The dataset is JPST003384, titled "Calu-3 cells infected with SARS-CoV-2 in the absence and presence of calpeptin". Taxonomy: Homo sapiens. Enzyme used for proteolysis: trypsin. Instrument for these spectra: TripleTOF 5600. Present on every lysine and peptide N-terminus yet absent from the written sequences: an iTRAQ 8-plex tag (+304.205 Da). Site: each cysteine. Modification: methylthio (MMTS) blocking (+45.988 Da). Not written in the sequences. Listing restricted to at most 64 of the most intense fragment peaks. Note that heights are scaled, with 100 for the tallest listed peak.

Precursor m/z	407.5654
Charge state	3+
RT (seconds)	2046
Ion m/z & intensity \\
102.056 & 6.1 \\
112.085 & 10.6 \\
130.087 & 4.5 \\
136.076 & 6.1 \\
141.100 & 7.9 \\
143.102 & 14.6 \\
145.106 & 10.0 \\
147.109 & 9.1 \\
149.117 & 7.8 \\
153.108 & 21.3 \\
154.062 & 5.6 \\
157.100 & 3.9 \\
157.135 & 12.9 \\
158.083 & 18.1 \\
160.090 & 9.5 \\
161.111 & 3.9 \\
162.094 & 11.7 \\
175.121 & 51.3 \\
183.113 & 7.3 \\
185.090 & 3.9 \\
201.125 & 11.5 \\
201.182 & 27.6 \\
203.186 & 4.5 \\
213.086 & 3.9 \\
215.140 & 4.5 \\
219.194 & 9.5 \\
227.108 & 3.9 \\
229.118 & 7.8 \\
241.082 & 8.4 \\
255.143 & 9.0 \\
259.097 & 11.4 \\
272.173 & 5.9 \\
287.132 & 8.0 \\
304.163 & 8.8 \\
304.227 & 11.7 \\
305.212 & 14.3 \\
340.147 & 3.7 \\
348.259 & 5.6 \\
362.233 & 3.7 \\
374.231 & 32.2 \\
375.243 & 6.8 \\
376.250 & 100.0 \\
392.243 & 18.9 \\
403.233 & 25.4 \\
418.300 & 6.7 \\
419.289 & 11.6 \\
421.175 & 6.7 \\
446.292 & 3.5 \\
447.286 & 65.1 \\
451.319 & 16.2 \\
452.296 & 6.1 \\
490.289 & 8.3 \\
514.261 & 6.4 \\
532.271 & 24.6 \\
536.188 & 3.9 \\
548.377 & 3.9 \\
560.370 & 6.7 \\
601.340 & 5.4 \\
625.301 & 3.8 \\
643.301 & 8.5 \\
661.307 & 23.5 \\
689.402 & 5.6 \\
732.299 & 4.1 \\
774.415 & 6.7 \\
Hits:
#1 AALEEVER (secure, 99%)
Formula: C45[13C]7H89N14[15N]O18
Precursor mass error: +2.3 ppm
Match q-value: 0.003
From protein: Plectin (PLEC, Q15149)
Residues: 2143-2150
Organism: Homo sapiens
Neutral mass: 1219.674 Da
Peak annotations:
| m/z | ion |
|---|---|
| 376.250 | b1+ |
| 447.286 | b2+ |
| 175.121 | y1+ |
| 403.233 | y3+ |
| 532.271 | y4+ |
| 661.307 | y5+ |
| 305.212 | whole tag |
| 419.289 | a2+ |
| 201.125 | int EV-CO |
| 304.163 | y2+ |
| 643.301 | y5-H2O+ |
| 287.132 | y2-NH3+ |
| 229.118 | int EV |
| 560.370 | b3+ |
| 774.415 | y6+ |
| 514.261 | y4-H2O+ |
| 102.056 | immonium E |
| 689.402 | b4+ |
| 348.259 | a1+ |